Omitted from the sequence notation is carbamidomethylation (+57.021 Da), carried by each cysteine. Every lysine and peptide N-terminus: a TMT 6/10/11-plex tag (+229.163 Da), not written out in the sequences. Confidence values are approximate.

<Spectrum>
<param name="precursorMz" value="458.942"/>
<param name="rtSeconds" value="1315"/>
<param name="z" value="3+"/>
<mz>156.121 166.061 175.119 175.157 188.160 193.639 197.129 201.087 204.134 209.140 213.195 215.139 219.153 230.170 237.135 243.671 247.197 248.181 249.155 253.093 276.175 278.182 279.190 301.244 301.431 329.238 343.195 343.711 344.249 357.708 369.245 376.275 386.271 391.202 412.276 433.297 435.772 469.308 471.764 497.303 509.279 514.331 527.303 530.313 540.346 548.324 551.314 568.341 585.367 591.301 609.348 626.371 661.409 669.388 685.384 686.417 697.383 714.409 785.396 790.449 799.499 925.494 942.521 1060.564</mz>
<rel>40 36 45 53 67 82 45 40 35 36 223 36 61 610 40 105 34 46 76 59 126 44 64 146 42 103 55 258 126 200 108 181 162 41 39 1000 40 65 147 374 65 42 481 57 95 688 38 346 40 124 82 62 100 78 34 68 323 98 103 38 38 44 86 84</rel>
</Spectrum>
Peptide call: RQAELDGK
Assignment confidence: 0.99
Molecular formula: C53[13C]8H105N15[15N]2O18 | Bonds covered: 7 of 7 | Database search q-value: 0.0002 | Protein's organism: Mus musculus | Neutral mass: 1373.804 Da | Stretches of unproven order: none
Assignments:
b1^2	193.639
int AE	201.087
whole tag	230.170
b2-17^2	249.155
b4^2	357.708
y1	376.275
b1	386.271
y2	433.297
b6^2	471.764
b2-17	497.303
b2	514.331
y3-18	530.313
y3	548.324
b3-17	568.341
b3	585.367
y4	661.409
a4	686.417
b4-17	697.383
b4	714.409
y5	790.449
b6-17	925.494
b6	942.521

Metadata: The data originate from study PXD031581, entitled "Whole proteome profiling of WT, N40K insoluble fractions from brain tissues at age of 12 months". The sample comes from Mus musculus. The sample: run type: fraction series; material: hippocampus; time: 12 months of age; extract: RIPA-insoluble fraction (8 M urea, 2% SDS); tmt mix: wild type and N40K transgenic; fraction: 33. Proteins were proteolysed with trypsin. Instrument: Q Exactive HF, HCD.